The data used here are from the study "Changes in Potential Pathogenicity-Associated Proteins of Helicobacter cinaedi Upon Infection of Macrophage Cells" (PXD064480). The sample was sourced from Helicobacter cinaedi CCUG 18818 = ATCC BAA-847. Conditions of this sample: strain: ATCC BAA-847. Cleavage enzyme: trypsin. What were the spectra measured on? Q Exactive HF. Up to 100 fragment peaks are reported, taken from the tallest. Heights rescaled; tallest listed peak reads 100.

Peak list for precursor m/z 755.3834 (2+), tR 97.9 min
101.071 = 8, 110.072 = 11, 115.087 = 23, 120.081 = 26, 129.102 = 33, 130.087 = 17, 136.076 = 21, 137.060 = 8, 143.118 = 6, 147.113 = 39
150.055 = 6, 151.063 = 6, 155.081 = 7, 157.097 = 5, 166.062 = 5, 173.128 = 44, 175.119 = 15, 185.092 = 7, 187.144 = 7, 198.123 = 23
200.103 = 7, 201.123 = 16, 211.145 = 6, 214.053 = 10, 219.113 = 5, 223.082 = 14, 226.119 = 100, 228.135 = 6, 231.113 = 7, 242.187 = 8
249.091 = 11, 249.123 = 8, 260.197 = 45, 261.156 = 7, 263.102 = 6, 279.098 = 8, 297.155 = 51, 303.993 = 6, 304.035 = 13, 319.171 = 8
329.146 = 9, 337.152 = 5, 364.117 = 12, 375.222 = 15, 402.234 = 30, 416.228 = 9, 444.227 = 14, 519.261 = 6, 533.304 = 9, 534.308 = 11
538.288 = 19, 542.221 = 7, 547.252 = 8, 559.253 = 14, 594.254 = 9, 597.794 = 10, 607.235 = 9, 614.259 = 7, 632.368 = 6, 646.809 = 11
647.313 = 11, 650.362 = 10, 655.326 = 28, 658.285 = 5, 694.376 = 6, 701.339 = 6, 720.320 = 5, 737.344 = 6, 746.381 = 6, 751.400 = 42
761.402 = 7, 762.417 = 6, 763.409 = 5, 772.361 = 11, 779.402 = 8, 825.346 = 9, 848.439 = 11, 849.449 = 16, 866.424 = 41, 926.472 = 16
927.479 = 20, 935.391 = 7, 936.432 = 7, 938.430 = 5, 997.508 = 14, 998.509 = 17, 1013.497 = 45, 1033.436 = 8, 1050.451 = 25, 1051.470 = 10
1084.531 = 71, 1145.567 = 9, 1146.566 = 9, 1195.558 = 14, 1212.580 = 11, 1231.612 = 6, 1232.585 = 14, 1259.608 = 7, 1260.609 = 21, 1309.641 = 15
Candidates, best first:
  SLPQAFDGGVYDIK - high, 99%
Molecular formula: C69H104N16O22
Theoretical neutral mass: 1508.7511 Da
Mass error: +0.8 ppm
Intensity explained: 47%
Bonds covered: 11 of 13
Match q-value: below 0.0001
Protein: tRNA-specific 2-thiouridylase MnmA (mnmA, A0AAI8MPF5)
Location: 279-292
Organism: Helicobacter cinaedi
Peak labels: 1084.53 (y10); 297.16 (int PQA); 260.20 (y2); 1013.50 (y9); 173.13 (a2); 751.40 (y7); 866.42 (y8); 147.11 (y1); 129.10 (y1-H2O); 655.33 (y12²⁺); 120.08 (immonium F); 136.08 (immonium Y); 538.29 (y4); 130.09 (y1-NH3); 201.12 (b2); 1309.64 (y12); 375.22 (y3); 559.25 (int PQAFD); 1195.56 (y11-NH3); 444.23 (int PQAF); 1212.58 (y11); 647.31 (y12-NH3²⁺ M+1); 646.81 (y12-NH3²⁺); 597.79 (y11-H2O²⁺); 329.15 (int DGGV); 101.07 (immonium Q); 242.19 (y2-H2O); 746.38 (parent-H2O²⁺); 694.38 (y6)
Another precursor seems to contribute: TM[Oxidation]DFAFEAQIYR (2+), giving 175.12 (y1); 249.09 (b2); 364.12 (b3); 650.36 (y5); 779.40 (y6); 926.47 (y7); 997.51 (y8); 1259.61 (y10)